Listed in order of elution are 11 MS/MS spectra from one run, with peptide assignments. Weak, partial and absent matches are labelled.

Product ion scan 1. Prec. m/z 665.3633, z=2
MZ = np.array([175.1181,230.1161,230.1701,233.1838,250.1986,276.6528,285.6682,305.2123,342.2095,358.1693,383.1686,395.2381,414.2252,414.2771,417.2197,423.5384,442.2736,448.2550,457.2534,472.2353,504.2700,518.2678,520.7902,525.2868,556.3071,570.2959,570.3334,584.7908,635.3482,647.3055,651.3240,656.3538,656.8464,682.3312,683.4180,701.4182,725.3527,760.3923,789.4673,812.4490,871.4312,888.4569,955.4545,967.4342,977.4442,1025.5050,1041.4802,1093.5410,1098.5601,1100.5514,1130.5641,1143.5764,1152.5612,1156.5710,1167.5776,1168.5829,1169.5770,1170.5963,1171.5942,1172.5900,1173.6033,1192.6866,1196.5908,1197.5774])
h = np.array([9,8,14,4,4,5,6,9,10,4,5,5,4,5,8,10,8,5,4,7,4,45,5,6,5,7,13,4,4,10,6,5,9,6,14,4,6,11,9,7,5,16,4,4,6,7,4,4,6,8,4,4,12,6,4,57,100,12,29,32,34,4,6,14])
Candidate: [TMTpro]-HQLETQNR (99%)
Molecular formula: C49[13C]7H93N17[15N]2O18 | Precursor error: -0.1 ppm | Matched intensity: 26% | Order not shown by the fragments: Q6-N7
Peak identities: y1 = 175.1181 | y3 = 417.2197 | y4 = 518.2678 | y5 = 647.3055 | y6 = 760.3923 | y7 = 888.4569 | b1 = 442.2736 | b2 = 570.3334 | b3 = 683.4180 | b4 = 812.4490 | b5++ = 457.2534 | y7-NH3 = 871.4312 | b5-H2O++ = 448.2550 | a1 = 414.2771 | prec-H2O++ = 656.3538 | prec-NH3++ = 656.8464 | whole tag = 305.2123

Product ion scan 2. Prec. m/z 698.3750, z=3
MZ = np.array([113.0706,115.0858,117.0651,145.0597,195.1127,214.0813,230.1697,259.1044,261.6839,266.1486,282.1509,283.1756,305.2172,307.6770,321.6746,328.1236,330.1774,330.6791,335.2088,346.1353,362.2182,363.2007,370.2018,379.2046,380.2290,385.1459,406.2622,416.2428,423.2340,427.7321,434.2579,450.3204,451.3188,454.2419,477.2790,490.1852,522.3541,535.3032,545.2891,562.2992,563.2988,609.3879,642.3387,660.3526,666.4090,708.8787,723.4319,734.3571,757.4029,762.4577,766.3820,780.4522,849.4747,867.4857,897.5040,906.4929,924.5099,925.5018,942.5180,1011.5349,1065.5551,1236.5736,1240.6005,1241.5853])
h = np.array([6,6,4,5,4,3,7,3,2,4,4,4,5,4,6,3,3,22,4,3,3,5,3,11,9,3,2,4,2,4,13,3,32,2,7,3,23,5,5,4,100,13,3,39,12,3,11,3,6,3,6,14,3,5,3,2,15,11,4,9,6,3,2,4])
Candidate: [TMTpro]-EEPPPARSGSGGGSAK[TMTpro] as its M+1 isotope (90%)
Molecular formula: C76[13C]14H148N22[15N]4O30 | Matched intensity: 68% | Order not shown by the fragments: P5-A6
Peak identities: y1 = 451.3188 | y2 = 522.3541 | y2++ = 261.6839 | y3 = 609.3879 | y4 = 666.4090 | y5 = 723.4319 | y5++ = 362.2182 | y6 = 780.4522 | y7 = 867.4857 | y8 = 924.5099 | y9 = 1011.5349 | b1 = 434.2579 | b2 = 563.2988 | b3 = 660.3526 | b4 = 757.4029 | b6 = 925.5018 | y7-H2O = 849.4747 | y8-H2O = 906.4929 | y8-NH3++ = 454.2419 | b2-H2O = 545.2891 | b3-H2O = 642.3387 | a1 = 406.2622 | a2 = 535.3032 | a6 = 897.5040 | SG-CO internal = 117.0651 | SG internal = 145.0597 | PP internal = 195.1127 | GSGG internal = 259.1044 | PPA internal = 266.1486 | PPPA internal = 363.2007

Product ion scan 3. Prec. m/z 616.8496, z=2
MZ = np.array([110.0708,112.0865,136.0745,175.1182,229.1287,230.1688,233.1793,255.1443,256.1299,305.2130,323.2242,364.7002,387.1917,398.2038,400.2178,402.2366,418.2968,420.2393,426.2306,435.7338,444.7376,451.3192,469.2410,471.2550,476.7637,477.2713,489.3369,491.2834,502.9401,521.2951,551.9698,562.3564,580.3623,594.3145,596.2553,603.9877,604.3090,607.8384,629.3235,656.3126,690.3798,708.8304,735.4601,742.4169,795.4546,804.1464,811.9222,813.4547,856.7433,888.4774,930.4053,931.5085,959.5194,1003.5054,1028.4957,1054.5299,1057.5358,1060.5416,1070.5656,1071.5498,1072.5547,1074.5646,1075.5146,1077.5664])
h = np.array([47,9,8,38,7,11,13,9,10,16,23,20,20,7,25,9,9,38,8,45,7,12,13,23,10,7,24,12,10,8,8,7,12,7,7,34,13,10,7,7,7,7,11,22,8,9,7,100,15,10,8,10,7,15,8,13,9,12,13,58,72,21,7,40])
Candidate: [TMTpro]-DAPASAAAVR (99%)
Molecular formula: C46[13C]7H90N14[15N]2O17 | Precursor error: +0.1 ppm | Matched intensity: 25% | Order not shown by the fragments: P3-A7, A8-V9
Peak identities: y1 = 175.1182 | y8 = 742.4169 | y9 = 813.4547 | b1 = 420.2393 | b7 = 888.4774 | prec-H2O++ = 607.8384 | PAS internal = 256.1299 | PASAA internal = 398.2038 | PASAAA internal = 469.2410 | immonium R-NH3 = 112.0865 | whole tag = 305.2130

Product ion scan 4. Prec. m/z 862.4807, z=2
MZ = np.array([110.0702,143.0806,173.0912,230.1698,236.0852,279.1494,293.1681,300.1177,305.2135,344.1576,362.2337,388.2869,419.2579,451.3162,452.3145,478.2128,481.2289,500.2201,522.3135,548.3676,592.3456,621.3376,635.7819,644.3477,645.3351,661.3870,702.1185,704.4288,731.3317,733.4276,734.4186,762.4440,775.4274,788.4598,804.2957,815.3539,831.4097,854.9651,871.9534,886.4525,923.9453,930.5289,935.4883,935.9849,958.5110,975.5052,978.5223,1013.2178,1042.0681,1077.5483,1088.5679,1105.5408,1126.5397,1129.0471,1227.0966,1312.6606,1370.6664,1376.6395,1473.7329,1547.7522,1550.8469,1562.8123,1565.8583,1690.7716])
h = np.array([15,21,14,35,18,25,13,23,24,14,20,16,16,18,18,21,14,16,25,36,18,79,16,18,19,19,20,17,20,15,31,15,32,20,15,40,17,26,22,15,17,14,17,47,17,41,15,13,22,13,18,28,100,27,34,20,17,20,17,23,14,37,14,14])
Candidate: [TMTpro]-GADINAEEAPK[TMTpro] as its M+1 isotope (75%)
Peak identities: y1 = 451.3162 | y2 = 548.3676 | b1 = 362.2337 | b4 = 661.3870 | b5 = 775.4274 | b7 = 975.5052 | y6-H2O = 930.5289 | whole tag = 305.2135

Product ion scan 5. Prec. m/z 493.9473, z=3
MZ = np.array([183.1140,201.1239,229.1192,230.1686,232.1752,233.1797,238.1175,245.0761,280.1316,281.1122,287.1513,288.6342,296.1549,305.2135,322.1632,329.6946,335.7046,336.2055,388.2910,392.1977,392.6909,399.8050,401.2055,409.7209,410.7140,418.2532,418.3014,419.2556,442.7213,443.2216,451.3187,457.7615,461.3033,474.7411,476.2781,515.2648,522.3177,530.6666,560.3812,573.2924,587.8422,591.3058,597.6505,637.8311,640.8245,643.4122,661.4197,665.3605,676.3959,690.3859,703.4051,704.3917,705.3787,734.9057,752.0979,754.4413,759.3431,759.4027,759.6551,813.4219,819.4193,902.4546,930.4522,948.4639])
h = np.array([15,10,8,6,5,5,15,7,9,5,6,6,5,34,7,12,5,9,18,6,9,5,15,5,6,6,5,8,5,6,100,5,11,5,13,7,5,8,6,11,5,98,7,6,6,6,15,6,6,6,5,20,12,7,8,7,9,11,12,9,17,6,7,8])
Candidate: [TMTpro]-NGDLDE[Dehydrated]VK[TMTpro] (85%)
Molecular formula: C52[13C]14H108N12[15N]4O21 | Precursor error: -1.7 ppm | Matched intensity: 49% | Order not shown by the fragments: none
Peak identities: y1 = 451.3187 | y3 = 661.4197 | b1 = 419.2556 | b2 = 476.2781 | b3 = 591.3058 | b4 = 704.3917 | b5 = 819.4193 | b6 = 930.4522 | y3-H2O = 643.4122 | b3-H2O = 573.2924 | a4 = 676.3959 | a6 = 902.4546 | DL-CO internal = 201.1239 | DL internal = 229.1192 | whole tag = 305.2135

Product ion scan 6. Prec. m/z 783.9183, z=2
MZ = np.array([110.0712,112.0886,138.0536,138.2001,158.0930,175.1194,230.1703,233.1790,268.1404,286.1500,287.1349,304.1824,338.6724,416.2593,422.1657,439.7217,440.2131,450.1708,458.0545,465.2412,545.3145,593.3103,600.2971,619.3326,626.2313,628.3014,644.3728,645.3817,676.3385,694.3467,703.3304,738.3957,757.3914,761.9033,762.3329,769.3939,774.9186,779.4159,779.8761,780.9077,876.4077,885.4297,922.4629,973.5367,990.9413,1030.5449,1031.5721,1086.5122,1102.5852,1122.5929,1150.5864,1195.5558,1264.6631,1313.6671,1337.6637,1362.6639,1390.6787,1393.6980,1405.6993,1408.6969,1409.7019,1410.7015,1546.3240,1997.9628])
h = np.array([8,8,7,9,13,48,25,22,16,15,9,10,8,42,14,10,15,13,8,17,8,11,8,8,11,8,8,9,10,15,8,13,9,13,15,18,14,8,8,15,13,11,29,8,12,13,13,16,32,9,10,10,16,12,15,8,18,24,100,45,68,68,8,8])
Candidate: [TMTpro]-C[Carbamidomethyl]AGTVEVEIQR as its M+1 isotope (99%)
Molecular formula: C59[13C]7H113N17[15N]2O22S | Matched intensity: 25% | Order not shown by the fragments: V5-E6, I9-Q10
Peak identities: y1 = 175.1194 | y3 = 416.2593 | y4 = 545.3145 | y5 = 644.3728 | y8 = 973.5367 | y9 = 1030.5449 | b1 = 465.2412 | b3 = 593.3103 | b4 = 694.3467 | b6 = 922.4629 | b8 = 1150.5864 | y1-NH3 = 158.0930 | y2-NH3 = 286.1500 | b4-H2O = 676.3385 | prec-NH3++ = 774.9186 | immonium R-NH3 = 112.0886 | y5 M+1 = 645.3817

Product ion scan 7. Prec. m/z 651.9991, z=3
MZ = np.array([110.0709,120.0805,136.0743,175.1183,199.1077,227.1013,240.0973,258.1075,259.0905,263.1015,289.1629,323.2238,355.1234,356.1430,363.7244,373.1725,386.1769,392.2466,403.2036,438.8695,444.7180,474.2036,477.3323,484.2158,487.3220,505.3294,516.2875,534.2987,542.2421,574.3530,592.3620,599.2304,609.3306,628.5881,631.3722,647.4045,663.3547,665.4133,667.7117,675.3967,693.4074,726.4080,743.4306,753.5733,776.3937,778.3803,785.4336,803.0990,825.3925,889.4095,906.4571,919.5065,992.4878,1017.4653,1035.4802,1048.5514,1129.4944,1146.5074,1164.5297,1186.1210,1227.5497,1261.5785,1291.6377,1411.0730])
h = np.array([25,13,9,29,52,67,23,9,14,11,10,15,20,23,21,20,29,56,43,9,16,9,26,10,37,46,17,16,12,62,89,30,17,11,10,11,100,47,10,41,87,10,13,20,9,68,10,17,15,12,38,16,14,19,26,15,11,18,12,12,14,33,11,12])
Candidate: [TMTpro]-SISTPEEQDFINNR (99%)
Molecular formula: C77[13C]7H133N21[15N]2O30 | Precursor error: -0.5 ppm | Matched intensity: 74% | Order not shown by the fragments: none
Peak identities: y1 = 175.1183 | y2 = 289.1629 | y3 = 403.2036 | y4 = 516.2875 | y5 = 663.3547 | y6 = 778.3803 | y8 = 1035.4802 | y9 = 1164.5297 | y10 = 1261.5785 | b1 = 392.2466 | b2 = 505.3294 | b3 = 592.3620 | b4 = 693.4074 | b6 = 919.5065 | b7 = 1048.5514 | b9 = 1291.6377 | y3-NH3 = 386.1769 | y7-NH3 = 889.4095 | y7-H2O++ = 444.7180 | y8-H2O = 1017.4653 | y9-H2O = 1146.5074 | b2-H2O = 487.3220 | b3-H2O = 574.3530 | b4-H2O = 675.3967 | a2 = 477.3323 | a4 = 665.4133 | TP internal = 199.1077 | PE internal = 227.1013 | EQ-H2O internal = 240.0973 | EQ internal = 258.1075 | EE internal = 259.0905 | DF internal = 263.1015 | PEE internal = 356.1430 | PEEQD internal = 599.2304 | immonium F = 120.0805

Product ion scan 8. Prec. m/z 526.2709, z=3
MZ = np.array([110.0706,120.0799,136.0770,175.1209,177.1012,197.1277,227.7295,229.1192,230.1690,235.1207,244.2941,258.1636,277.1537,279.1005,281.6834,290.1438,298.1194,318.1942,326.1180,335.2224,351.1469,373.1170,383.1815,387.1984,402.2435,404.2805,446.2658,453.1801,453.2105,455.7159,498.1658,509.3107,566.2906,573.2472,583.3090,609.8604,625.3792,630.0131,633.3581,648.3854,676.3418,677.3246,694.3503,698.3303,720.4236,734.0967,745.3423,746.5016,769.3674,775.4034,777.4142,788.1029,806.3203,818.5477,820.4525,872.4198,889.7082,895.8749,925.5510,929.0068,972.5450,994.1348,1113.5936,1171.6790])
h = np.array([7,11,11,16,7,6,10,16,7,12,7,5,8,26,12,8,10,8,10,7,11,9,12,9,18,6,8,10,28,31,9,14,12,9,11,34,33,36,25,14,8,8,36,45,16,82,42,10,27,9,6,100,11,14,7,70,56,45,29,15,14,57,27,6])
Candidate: [TMTpro]-YDDAIQLYDR as its M+1 isotope (99%)
Molecular formula: C64[13C]7H107N15[15N]2O23 | Matched intensity: 16% | Order not shown by the fragments: Y1-D2
Peak identities: y1 = 175.1209 | y2 = 290.1438 | y3 = 453.2105 | y4 = 566.2906 | y5 = 694.3503 | b2 = 583.3090 | b3 = 698.3303 | b4 = 769.3674 | y5-H2O = 676.3418 | y5-NH3 = 677.3246 | immonium Y = 136.0770

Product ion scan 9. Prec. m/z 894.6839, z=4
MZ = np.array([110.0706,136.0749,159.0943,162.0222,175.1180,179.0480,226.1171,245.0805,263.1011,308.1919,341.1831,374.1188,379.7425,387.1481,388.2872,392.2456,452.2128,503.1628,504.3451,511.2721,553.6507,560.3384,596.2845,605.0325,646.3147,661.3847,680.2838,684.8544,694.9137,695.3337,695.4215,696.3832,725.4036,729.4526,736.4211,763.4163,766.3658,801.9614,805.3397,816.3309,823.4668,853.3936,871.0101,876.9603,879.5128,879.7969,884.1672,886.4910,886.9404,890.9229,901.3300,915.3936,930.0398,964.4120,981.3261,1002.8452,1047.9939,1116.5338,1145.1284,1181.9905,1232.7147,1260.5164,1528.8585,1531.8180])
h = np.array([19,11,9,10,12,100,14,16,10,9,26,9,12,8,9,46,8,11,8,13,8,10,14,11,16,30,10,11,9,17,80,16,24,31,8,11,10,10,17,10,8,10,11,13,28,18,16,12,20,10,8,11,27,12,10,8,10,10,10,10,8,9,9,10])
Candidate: [TMTpro]-SPATPQAK[TMTpro]PDGVTATAADEEEDEYSGGLC[Carbamidomethyl] as its M+1 isotope (90%)
Molecular formula: C138[13C]14H238N34[15N]4O58S | Matched intensity: 37% | Order not shown by the fragments: P2-A3, P5-Q6, A7-K8, P9-V12, A14-L28
Peak identities: y1 = 179.0480 | b1 = 392.2456 | b3 = 560.3384 | b4 = 661.3847 | b6 = 886.4910 | b8++ = 695.4215 | b12++ = 879.5128 | b13++ = 930.0398 | DEE internal = 374.1188 | AADE internal = 387.1481 | DEEE internal = 503.1628 | immonium Y = 136.0749

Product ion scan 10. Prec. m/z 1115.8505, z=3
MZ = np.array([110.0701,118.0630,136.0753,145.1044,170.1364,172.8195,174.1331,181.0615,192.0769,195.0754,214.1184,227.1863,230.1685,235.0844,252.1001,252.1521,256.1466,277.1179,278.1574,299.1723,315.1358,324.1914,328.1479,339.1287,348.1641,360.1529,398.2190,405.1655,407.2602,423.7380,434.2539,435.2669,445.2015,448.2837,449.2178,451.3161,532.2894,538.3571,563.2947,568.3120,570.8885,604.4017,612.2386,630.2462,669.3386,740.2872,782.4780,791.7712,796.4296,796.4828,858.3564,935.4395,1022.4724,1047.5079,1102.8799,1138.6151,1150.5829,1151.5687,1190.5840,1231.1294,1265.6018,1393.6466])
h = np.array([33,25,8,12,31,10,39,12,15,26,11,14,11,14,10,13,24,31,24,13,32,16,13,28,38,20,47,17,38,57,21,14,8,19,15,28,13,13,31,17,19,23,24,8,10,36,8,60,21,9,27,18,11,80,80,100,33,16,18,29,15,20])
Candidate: [TMTpro]-EEGGPC[Carbamidomethyl]LFPGSDSWQENPEEPC[Carbamidomethyl]SK[TMTpro] as its M+1 isotope (90%)
Molecular formula: C131[13C]14H216N32[15N]4O50S2 | Matched intensity: 16% | Order not shown by the fragments: G3-L7, F8-Q15, E16-E20, P21-C22
Peak identities: y1 = 451.3161 | y2 = 538.3571 | y4++ = 398.2190 | y9 = 1393.6466 | b1 = 434.2539 | b2 = 563.2947 | b7 = 1047.5079

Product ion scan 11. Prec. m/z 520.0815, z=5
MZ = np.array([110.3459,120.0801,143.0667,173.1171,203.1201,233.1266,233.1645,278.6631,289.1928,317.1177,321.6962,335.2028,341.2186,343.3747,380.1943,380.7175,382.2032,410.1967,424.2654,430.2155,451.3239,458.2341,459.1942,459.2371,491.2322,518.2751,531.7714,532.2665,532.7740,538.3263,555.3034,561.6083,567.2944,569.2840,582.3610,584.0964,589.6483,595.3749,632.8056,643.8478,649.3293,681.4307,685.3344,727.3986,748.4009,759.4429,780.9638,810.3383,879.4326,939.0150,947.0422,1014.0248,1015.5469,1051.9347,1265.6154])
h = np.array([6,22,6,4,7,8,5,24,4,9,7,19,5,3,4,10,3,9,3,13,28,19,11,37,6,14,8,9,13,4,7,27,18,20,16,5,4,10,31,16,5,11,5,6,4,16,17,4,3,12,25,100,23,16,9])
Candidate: [TMTpro]-HNIMDFAMPYFIQVMK[TMTpro] as its M+3 isotope (99%)
Molecular formula: C108[13C]14H187N23[15N]4O28S3 | Matched intensity: 28% | Order not shown by the fragments: H1-N2, M4-D5, P9-Q13
Peak identities: y1 = 451.3239 | y2 = 582.3610 | y3 = 681.4307 | y3++ = 341.2186 | b2++ = 278.6631 | b3++ = 335.2028 | b5++ = 458.2341 | b6++ = 531.7714 | b7++ = 567.2944 | b8++ = 632.8056 | PYFIQV internal = 748.4009 | immonium F = 120.0801

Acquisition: The sample comes from Homo sapiens. Peptides were generated by digestion with trypsin. The measurements used Orbitrap Astral as the mass spectrometer and HCD for fragmentation.